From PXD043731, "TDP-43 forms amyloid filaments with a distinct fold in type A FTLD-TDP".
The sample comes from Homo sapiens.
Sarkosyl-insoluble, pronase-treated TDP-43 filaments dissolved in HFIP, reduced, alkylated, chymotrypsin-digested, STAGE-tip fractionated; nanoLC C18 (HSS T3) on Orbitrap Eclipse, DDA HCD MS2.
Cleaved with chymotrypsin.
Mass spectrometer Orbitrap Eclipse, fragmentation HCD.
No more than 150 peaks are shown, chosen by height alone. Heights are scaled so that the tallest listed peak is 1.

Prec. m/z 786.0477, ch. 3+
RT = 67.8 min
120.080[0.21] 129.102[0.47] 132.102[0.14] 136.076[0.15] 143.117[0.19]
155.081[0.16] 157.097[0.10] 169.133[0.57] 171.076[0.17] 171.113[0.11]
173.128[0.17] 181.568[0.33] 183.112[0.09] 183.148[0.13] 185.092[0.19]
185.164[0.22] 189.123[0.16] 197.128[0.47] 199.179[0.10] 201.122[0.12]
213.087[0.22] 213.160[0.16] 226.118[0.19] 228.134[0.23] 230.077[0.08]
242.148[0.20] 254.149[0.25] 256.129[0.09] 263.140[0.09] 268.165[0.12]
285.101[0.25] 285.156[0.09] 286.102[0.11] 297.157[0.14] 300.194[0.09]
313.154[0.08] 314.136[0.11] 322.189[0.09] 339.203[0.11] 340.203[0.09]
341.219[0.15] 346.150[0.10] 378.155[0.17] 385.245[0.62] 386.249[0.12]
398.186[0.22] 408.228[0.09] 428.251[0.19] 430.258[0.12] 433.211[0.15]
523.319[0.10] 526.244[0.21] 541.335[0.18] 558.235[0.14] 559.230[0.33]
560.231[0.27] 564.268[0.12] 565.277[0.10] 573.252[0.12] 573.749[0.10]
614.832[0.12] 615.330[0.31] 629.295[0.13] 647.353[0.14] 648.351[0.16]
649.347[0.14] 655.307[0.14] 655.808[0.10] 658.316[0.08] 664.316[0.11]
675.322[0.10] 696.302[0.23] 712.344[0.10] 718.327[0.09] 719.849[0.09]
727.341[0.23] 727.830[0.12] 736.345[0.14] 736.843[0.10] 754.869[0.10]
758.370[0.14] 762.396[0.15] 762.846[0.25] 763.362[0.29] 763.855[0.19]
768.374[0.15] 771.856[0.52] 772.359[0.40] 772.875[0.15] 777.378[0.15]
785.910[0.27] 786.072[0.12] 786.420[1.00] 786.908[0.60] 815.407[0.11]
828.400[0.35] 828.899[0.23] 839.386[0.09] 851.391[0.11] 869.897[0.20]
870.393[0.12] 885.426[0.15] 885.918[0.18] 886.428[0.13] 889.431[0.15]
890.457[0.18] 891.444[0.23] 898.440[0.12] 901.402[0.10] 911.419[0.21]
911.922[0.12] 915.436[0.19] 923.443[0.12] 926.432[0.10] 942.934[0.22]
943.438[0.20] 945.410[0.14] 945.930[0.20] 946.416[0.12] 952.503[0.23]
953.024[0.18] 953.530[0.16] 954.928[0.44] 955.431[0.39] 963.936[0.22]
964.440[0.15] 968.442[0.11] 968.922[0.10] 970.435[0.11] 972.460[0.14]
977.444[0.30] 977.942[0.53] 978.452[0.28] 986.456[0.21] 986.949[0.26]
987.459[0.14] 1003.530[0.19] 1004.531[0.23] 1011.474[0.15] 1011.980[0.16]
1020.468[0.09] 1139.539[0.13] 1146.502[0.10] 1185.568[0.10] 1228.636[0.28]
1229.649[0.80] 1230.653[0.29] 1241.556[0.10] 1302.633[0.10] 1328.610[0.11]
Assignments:
ion	m/z
y1 +L	132.102
y2 +G	189.123
y4 +PV	385.245
y13	1229.649
b2 +M[Oxidation]H	285.101
b3 +I	398.186
b4 +Q	526.244
b11(2+)	664.316
b13(2+) +GS	736.345
b14(2+) +A	771.856
b15(2+) +L	828.400
b16(2+) +N	885.426
b17(2+) +D	942.934
b18(2+) +S	986.456
y2-H2O	171.113
b11-H2O(2+)	655.307
b13-H2O(2+)	727.341
b13-NH3(2+)	727.830
b14-H2O(2+)	762.846
b18-H2O(2+)	977.444
b18-NH3(2+)	977.942
internal-PVG	254.149
internal-PDT	314.136
b2+i	286.102
y4+i	386.249
b11-H2O(2+)+i	655.808
b13(2+)+i	736.843
b14(2+)+i	772.359
b15(2+)+i	828.899
b17(2+)+i	943.438
b18-NH3(2+)+i	978.452
y13+i	1230.653
Candidates, best first:
  M[Oxidation]HIQC[Carbamidomethyl]TKPDTVGSALNDSPVGL - 0.99
Calculated mass: 2355.1199 Da
Intensity explained: 28%
Bonds covered: 13 of 21
Protein: Epoxide hydrolase 1 (EPHX1, P07099)
Order taken from the database: M1-H2, C5-D9, T10-V11, G12-S13, P19-V20